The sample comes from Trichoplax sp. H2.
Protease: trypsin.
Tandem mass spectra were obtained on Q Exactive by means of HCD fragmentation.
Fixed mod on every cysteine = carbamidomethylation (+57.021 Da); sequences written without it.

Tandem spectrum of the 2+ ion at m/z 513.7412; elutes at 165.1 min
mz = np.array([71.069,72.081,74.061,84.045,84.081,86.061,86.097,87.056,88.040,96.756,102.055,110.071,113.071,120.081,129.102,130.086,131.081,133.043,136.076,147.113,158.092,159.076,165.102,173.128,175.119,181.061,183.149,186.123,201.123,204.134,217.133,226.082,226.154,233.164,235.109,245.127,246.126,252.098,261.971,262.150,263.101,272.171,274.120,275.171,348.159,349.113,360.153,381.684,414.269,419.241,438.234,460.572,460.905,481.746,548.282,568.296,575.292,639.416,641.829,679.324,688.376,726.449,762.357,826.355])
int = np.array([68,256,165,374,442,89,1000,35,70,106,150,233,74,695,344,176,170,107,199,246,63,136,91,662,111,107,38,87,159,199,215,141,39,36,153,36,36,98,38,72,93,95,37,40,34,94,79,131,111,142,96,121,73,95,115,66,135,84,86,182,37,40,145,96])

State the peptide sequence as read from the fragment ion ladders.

For the precursor at m/z 513.7412 in charge state 2+, the neutral mass is 1025.468 Da.

y ions, from the C-terminus, starting at water plus a proton (19.018):
y1 175.119: +156.101 = R
y2 272.171: +97.052 = P
y3 419.241: +147.070 = F
y4 548.282: +129.041 = E
y5 679.324: +131.042 = M
y6 826.355: +147.031 = M(+15.99)
What remains between the final y ion and the whole peptide (MH+)? 200.12 = possibly L/I + S, or T + V

Start at 1.007 (a proton) and follow the b series from the N-terminus:
b2 201.123: +200.116 = possibly L/I + S, or T + V
b3 348.159: +147.036 = M(+15.99)

These singly charged ions give only part of the sequence: {200.116}M(ox)MEFPR.

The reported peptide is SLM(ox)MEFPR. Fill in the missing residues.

200.116 = SL (calculated 200.116)
Total: 1025.467 Da calculated, 1025.468 Da from the precursor.

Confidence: 0.99
Peak identities: {"175.119": "y1", "272.171": "y2", "419.241": "y3", "548.282": "y4", "679.324": "y5", "826.355": "y6", "201.123": "b2", "348.159": "b3", "158.092": "y1-NH3", "762.357": "y6-CH4SO", "173.128": "a2", "84.045": "immonium E-H2O", "86.097": "immonium L/I", "102.055": "immonium E", "120.081": "immonium F"}